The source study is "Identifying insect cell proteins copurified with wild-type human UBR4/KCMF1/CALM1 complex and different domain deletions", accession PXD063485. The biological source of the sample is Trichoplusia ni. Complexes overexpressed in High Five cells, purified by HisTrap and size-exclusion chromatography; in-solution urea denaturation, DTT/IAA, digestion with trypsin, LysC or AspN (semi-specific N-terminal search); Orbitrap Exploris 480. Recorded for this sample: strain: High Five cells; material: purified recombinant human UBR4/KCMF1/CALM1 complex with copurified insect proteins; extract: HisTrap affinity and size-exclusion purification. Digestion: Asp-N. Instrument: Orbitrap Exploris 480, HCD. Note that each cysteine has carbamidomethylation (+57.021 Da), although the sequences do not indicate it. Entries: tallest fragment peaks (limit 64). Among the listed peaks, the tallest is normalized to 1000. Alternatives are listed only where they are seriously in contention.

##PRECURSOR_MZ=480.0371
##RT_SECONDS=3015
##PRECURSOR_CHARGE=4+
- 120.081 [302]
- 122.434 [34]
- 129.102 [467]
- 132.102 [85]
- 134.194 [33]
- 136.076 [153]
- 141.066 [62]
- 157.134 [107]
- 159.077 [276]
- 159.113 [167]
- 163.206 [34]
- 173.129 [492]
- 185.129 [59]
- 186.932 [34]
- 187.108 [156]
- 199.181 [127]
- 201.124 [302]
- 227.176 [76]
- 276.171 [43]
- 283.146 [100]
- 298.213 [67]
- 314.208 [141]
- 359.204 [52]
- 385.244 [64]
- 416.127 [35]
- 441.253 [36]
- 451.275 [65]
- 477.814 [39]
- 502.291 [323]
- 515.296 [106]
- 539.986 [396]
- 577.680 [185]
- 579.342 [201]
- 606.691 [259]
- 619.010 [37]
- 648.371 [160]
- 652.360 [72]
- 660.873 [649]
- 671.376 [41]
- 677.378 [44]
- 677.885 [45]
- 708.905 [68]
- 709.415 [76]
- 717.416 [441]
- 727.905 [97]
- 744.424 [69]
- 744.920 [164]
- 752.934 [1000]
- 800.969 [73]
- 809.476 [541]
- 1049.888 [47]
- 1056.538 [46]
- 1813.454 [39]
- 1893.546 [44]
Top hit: VSLLALYKEKKERPRS
Match probability: 99%
PTMs: none
Calculated monoisotopic mass: 1916.1207 Da
Error: -0.7 ppm
Explained intensity: 71%
Bonds covered: 8 of 15
Source protein: Small ribosomal subunit protein uS12 (LOC113494599, A0A7E5VKI7)
Species: Trichoplusia ni
Measured neutral mass: 1916.119 Da
Termini: one end was not made by the enzyme
Order not fixed by the main ion series: K8-R13, P14-S16
Explained peaks: immonium Y = 136.076, int(LA-CO) = 157.134, a2 = 159.113, int(SL-CO) = 173.129, int(LA) = 185.129, b2 = 187.108, int(LL-CO) = 199.181, int(SL) = 201.124, int(LL) = 227.176, int(LLA) = 298.213, int(SLL) = 314.208, y3 = 359.204, int(SLLA) = 385.244, y12+++ = 502.291, y13+++ = 539.986, y14+++ = 577.680, y9++ = 579.342, y15+++ = 606.691, y10-NH3++ = 652.360, y10++ = 660.873, y11-NH3++ = 708.905, y11++ = 717.416, y12-NH3++ = 744.424, y12++ = 752.934, y13-NH3++ = 800.969, y13++ = 809.476